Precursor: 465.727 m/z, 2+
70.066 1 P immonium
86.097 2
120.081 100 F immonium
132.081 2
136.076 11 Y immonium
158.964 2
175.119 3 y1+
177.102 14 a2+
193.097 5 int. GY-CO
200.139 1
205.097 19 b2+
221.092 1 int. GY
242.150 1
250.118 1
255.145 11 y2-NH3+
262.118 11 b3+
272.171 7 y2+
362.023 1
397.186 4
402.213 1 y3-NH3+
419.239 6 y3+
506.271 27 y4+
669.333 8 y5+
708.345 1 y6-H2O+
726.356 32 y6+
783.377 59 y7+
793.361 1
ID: FGGYSFPR
Confidence in the match: secure
Competing matches: none
Modified residues: none
Chemical formula: C45H59N11O11
Matched intensity: 95%
Protein's organism: Nitrososphaera viennensis
Precursor neutral mass: 929.439 Da

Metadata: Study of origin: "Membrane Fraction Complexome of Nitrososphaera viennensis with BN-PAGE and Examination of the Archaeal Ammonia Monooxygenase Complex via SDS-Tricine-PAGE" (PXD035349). organism=Nitrososphaera viennensis EN76. The protease used was trypsin. Instrument used: Q Exactive HF. Charge deconvolution was applied to those fragments whose charge was readable.